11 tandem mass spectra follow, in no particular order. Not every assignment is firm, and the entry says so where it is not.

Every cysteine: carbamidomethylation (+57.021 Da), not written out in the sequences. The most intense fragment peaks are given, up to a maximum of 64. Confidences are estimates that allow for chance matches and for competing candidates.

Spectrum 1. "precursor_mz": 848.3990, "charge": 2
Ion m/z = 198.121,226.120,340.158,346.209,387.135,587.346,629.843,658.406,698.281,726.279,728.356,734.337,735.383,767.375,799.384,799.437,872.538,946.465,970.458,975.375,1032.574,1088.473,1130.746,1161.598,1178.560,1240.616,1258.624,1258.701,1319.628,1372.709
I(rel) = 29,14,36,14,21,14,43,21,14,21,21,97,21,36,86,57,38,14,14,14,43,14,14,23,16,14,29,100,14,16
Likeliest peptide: GS[Phospho]VNPECTLAQLGAAK
How sure: highly likely
Formula: C67H115N20O27PS
Monoisotopic mass: 1694.7699 Da
Share of listed intensity explained: 20%
Protein: Isocitrate lyase (aceA, P0A9G6)
Precursor neutral mass: 1694.783 Da
Ion assignments: 226.12 b3-H3PO4, 340.16 b4-H3PO4, 346.21 y4, 587.35 y6, 726.28 b7-H3PO4, 1161.60 y11, 1240.62 y12-H2O, 1258.62 y12, 1372.71 y13

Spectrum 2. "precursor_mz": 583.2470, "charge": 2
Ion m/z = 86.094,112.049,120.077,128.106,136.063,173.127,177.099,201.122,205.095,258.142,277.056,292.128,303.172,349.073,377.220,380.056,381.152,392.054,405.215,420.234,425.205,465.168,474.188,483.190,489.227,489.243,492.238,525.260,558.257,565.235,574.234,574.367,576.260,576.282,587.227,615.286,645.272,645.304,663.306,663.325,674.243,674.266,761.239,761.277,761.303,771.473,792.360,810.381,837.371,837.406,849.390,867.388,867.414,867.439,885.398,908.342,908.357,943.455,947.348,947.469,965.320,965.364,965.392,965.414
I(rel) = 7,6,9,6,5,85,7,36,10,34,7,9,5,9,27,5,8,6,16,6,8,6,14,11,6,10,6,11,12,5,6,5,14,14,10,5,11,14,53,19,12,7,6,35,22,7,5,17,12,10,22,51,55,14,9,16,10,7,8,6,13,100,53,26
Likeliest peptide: SIGFSSSS[Phospho]TGR
How sure: about even
Other contenders: SIGFSSS[Phospho]STGR (less likely); SIGFSSSST[Phospho]GR (less likely); SIGFSS[Phospho]SSTGR (less likely)
Protein: Pyrimidine/purine nucleoside phosphorylase (ppnP, P0C039)
Precursor neutral mass: 1164.479 Da
Ion assignments (top candidate): 86.09 imm(L/I), 173.13 a2, 177.10 GF-CO internal, 201.12 b2, 205.10 GF internal, 258.14 b3, 292.13 GFS internal, 381.15 y7 2+, 405.22 b4, 474.19 y9-H2O 2+, 483.19 y9 2+, 489.24 y5-H3PO4, 492.24 b5, 574.23 prec-H2O 2+, 576.28 y6-H3PO4, 587.23 y5, 663.31 y7-H3PO4, 674.24 y6, 761.28 y7, 810.38 y8-H3PO4, 867.39 y9-H3PO4, 908.36 y8, 947.35 y9-H2O, 965.36 y9

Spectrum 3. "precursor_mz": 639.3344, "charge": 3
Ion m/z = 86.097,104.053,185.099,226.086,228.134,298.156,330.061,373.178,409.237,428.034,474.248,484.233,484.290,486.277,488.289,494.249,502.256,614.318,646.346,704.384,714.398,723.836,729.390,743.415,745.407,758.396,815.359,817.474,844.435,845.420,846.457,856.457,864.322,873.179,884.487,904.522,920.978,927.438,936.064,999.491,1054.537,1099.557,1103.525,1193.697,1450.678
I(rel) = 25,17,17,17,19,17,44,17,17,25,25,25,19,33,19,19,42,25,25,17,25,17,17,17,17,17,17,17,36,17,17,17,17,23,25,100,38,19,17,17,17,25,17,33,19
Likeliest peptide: GLMLNVTDPASIESVLEK
How sure: about even
Precursor neutral mass: 1914.981 Da
Ion assignments: 86.10 imm(L/I), 104.05 imm(M), 409.24 y7 2+, 704.38 y6, 729.39 b7, 817.47 y7, 844.44 b8, 920.98 y17-H2O 2+, 1099.56 b11

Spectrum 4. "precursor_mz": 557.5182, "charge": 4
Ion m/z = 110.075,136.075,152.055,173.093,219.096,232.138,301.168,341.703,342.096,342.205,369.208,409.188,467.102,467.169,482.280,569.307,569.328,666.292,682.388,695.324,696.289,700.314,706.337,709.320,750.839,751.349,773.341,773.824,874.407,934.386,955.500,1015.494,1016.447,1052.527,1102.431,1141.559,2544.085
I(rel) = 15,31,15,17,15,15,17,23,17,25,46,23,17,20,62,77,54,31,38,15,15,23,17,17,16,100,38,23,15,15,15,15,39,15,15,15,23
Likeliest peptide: LNDDRHYTAADGSEISLHGR
How sure: highly likely
Formula: C92H143N31O34
Monoisotopic mass: 2226.0414 Da
Share of listed intensity explained: 45%
Protein: Malate synthase G (glcB, P37330)
Precursor neutral mass: 2226.044 Da
Ion assignments: 136.08 imm(Y), 173.09 TA internal, 232.14 y2, 341.70 y6 2+, 482.28 y4, 569.31 y5, 682.39 y6, 751.35 b6, 773.34 b14 2+, 955.50 y9, 1052.53 y10-H2O, 1141.56 y11

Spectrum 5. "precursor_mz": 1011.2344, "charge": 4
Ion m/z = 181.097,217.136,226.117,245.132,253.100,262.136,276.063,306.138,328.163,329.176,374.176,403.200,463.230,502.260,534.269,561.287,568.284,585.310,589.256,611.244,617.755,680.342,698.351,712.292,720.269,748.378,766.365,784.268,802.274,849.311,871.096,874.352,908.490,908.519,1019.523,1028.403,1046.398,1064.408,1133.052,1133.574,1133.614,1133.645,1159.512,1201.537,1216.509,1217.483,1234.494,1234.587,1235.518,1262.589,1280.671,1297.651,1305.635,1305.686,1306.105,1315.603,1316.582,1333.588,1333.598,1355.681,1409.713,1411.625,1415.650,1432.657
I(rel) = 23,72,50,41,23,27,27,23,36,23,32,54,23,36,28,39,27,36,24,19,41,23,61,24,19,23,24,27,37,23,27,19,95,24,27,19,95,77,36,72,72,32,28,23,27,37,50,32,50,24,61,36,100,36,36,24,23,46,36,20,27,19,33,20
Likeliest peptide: MIEACDENTIGVVPTFGVTYTGNYEFPQPLHDALDK
How sure: highly likely
Formula: C180H269N43O59S2
Monoisotopic mass: 4040.8812 Da
Share of listed intensity explained: 54%
Precursor neutral mass: 4040.908 Da
Ion assignments: 217.14 a2, 245.13 b2, 262.14 y2, 374.18 b3, 403.20 PTFG internal, 463.23 PLHD internal, 534.27 PLHDA internal, 561.29 y5, 680.34 y6-H2O, 698.35 y6, 720.27 b6, 849.31 b7, 908.49 y8, 1019.52 y9-NH3, 1046.40 b9-H2O, 1064.41 b9, 1133.05 y20 2+, 1133.61 y10, 1216.51 b11-H2O, 1217.48 b11-NH3, 1234.49 b11, 1280.67 y11, 1305.64 y23 2+, 1316.58 b12-NH3, 1333.59 b12, 1409.71 y12, 1415.65 b13-NH3, 1432.66 b13

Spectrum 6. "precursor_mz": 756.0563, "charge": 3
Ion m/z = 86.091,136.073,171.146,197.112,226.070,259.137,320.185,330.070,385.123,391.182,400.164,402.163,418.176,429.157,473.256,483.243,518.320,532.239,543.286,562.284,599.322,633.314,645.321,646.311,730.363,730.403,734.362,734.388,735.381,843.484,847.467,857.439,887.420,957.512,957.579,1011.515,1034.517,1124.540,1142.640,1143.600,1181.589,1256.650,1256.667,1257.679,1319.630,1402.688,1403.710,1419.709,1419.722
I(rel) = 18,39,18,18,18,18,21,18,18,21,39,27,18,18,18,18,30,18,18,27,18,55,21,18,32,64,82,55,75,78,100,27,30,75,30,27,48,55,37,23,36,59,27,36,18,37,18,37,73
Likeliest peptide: VVYRPDINQGNYLTANDVSK
How sure: almost certain
Formula: C99H156N28O33
Monoisotopic mass: 2265.1390 Da
Share of listed intensity explained: 47%
Protein: Outer membrane protein assembly factor BamE (bamE, P0A937)
Precursor neutral mass: 2265.147 Da
Ion assignments: 136.07 imm(Y), 171.15 a2, 402.16 TAND internal, 543.29 b9 2+, 562.28 y5, 633.31 y6, 646.31 y12-H2O 2+, 734.36 y7, 843.48 b7, 847.47 y8, 957.51 b8, 1034.52 y18 2+, 1124.54 y10, 1181.59 y11, 1256.65 b11, 1402.69 b12-NH3, 1419.71 b12

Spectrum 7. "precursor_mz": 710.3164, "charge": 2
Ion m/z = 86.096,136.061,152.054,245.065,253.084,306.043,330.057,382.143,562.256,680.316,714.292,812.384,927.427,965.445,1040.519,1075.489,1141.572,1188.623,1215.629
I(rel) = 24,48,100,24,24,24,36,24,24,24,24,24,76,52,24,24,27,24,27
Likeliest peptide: DYTLDIHDENGK
How sure: highly likely
Formula: C60H90N16O24
Monoisotopic mass: 1418.6314 Da
Share of listed intensity explained: 26%
Protein: Aerobic glycerol-3-phosphate dehydrogenase (glpD, P13035)
Precursor neutral mass: 1418.618 Da
Ion assignments: 86.10 imm(L/I), 562.26 y5, 812.38 y7, 927.43 y8, 1040.52 y9

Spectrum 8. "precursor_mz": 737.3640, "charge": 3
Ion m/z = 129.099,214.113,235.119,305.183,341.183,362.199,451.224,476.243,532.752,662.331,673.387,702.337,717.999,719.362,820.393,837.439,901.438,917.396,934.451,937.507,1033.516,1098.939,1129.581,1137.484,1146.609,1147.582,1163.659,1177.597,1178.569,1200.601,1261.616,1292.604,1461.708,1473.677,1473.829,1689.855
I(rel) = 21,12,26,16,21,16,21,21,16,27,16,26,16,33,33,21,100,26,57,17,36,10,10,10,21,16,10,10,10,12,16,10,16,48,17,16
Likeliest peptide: RM[Oxidation]QAAGAQAYLVNTGWNGTGK
How sure: almost certain
Formula: C94H148N30O30S
Monoisotopic mass: 2209.0698 Da
Share of listed intensity explained: 64%
Protein: Phosphoenolpyruvate carboxykinase (ATP) (pckA, Q8X733)
Precursor neutral mass: 2209.070 Da
Ion assignments: 305.18 y3, 362.20 y4, 451.22 b9 2+, 476.24 y5, 532.75 b10 2+, 662.33 y6, 702.34 b7, 719.36 y7, 820.39 y8, 837.44 b9-CH4SO, 901.44 b9, 917.40 y9-NH3, 934.45 y9, 1033.52 y10, 1129.58 y11-NH3, 1146.61 y11, 1177.60 b11, 1292.60 y12-NH3, 1689.86 y17-H2O

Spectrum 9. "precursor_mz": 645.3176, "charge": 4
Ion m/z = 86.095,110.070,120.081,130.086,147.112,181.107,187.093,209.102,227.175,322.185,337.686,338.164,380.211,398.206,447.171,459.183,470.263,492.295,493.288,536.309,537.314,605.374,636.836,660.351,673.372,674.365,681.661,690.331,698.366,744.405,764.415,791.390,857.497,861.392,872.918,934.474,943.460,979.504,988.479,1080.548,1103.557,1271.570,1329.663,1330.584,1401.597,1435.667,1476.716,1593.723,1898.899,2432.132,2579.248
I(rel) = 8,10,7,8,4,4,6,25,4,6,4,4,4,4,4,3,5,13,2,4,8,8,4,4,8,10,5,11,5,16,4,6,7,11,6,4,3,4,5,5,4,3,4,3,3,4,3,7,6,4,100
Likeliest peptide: HAIVAITEHMCDVDELAHFIEK
How sure: highly likely
Formula: C113H176N30O35S2
Monoisotopic mass: 2577.2356 Da
Share of listed intensity explained: 38%
Protein: ATP-dependent 6-phosphofructokinase isozyme 1 (pfkA, P0A797)
Precursor neutral mass: 2577.241 Da
Ion assignments: 86.10 imm(L/I), 110.07 imm(H), 120.08 imm(F), 130.09 y1-NH3, 147.11 y1, 181.11 a2, 209.10 b2, 322.19 b3, 492.30 b5, 536.31 y4, 605.37 b6, 673.37 y5, 681.66 b18 3+, 744.41 y6, 857.50 y7, 861.39 b15 2+, 1103.56 b10, 2432.13 b21

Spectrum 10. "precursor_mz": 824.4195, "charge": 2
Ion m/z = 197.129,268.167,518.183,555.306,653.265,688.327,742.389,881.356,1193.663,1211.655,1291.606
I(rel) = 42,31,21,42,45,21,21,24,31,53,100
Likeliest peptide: T[Phospho]AIAPVITIDGPSGAGK
How sure: about even
Precursor neutral mass: 1646.824 Da
Ion assignments: 268.17 b3-H3PO4, 688.33 y8, 1193.66 y13-H2O, 1211.66 y13

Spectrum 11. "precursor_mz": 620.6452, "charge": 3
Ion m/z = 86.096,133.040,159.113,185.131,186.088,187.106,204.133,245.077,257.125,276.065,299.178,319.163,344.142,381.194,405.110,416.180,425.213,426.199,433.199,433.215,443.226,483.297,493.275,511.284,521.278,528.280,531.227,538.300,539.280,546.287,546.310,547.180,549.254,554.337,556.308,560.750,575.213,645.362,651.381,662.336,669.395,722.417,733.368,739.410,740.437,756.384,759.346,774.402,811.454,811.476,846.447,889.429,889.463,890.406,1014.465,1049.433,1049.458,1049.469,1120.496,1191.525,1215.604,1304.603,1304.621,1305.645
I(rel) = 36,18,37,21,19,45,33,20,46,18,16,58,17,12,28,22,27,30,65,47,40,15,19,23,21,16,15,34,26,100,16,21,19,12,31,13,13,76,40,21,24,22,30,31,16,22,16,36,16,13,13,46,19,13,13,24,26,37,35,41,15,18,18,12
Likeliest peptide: ALTEANGDIELAIENMR
How sure: highly likely
Formula: C77H130N22O29S
Monoisotopic mass: 1858.9095 Da
Share of listed intensity explained: 10%
Protein: Elongation factor Ts (tsf, P0A6P3)
Precursor neutral mass: 1858.914 Da
Ion assignments: 86.10 imm(L/I), 185.13 b2, 531.23 y4-H2O, 549.25 y4, 662.34 y5, 733.37 y6, 846.45 y7, 1014.47 b10

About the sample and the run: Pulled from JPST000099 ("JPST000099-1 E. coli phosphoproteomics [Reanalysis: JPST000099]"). The sample originates from Escherichia coli. Digestion was done with trypsin. Acquisition instrument: TripleTOF 5600.